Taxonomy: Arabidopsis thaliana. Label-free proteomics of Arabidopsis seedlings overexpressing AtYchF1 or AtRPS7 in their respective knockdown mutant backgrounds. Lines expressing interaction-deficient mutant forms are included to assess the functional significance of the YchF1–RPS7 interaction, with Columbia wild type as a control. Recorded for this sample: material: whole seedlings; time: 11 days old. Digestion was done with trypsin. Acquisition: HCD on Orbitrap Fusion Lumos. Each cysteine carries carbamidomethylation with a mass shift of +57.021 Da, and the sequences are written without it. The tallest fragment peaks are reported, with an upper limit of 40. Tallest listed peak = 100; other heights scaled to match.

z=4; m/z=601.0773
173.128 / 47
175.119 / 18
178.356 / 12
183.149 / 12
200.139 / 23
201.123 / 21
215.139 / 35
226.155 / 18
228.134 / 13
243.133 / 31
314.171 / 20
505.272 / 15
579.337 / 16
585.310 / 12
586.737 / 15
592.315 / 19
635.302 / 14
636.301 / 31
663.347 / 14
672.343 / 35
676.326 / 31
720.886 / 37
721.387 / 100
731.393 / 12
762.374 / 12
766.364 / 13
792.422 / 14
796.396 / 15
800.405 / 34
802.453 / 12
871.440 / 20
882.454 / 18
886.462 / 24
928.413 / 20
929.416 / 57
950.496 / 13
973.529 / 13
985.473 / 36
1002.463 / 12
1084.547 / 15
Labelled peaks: 175.119 = y1 | 585.310 = y5 | 672.343 = y6 | 800.405 = y7 | 871.440 = y8 | 985.473 = y9 | 1084.547 = y10 | 882.454 = y17++ | 243.133 = b2 | 314.171 = b3 | 215.139 = a2
Proposed sequence: LEAVPKPGDSPIIVNAQSSSVHR (90%)
Mods: none
Chemical formula: C104H173N31O34
Monoisotopic mass: 2400.2761 Da
Backbone bonds with an ion: 10 of 22
Order taken from the database: L1-E2, V4-K6, P7-I13, S19-H22